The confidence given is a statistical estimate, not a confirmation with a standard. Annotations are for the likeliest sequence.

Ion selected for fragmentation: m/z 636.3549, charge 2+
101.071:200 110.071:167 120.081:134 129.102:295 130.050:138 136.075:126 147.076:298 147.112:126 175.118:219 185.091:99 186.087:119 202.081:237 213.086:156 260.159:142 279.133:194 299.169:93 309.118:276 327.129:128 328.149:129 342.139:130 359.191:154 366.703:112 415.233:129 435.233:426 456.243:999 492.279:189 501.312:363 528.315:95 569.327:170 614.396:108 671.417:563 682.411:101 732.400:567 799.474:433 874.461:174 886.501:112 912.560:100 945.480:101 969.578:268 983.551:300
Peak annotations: y1 +R (175.118), y5 (501.312), y6 +I (614.396), y7 +G (671.417), y8 +Q (799.474), y9 +L (912.560), y10 +G (969.578), b2 +SN (202.081), b4-H2O (342.139), internal GLQ (299.169), immonium Q (101.071)
ID: SNTGLQGIGGIVR, probability 0.99
Modifications: none
Molecular formula: C53H94N18O18
Cleavages seen: 8 of 12
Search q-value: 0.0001
Protein: Neurotrypsin-like (LOC116287824, A0A6P8H497)
Protein positions: 148-160
Neutral mass: 1270.695 Da
Cleavage: one end was not made by the enzyme

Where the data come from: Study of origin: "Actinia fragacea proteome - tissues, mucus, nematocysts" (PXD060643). Sample from Actinia fragacea. Recorded for this sample: extract: SDT buffer protein extract, trypsin digest. The protease here was trypsin. MS/MS on Q Exactive HF, fragmentation by HCD.